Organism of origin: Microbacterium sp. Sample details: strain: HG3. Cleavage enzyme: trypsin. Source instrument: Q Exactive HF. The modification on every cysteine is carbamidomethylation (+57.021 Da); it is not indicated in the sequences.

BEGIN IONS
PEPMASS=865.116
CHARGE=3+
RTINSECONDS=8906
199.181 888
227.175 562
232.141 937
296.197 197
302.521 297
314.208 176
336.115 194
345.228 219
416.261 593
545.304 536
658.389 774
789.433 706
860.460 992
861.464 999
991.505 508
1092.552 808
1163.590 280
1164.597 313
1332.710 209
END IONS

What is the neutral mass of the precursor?
The value is 2592.326 Da, the product of (m/z − 1.00728) and 3.

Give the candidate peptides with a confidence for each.
LISLGDYVLNGGEVATMAMIEAIGR (prob. 99%)

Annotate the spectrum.
y(2)	232.141
y(3)	345.228
y(4)	416.261
y(5)	545.304
y(6)	658.389
y(7)	789.433
y(8)	860.460
y(9)	991.505
y(10)	1092.552
y(11)	1163.590
b(2)	227.175
b(3)	314.208
b(8)	861.464
b(3)-18	296.197
a(2)	199.181
y(11) iso1	1164.597

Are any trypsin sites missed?
No, none.

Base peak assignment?
m/z 861.464 is b(8): the first 8 residues (LISLGDYV), charge 1+.

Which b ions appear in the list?
b2, b3 and b8.

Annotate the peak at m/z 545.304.
At m/z 545.304 the ion is y(5), which denotes the last 5 residues (EAIGR), charge 1+.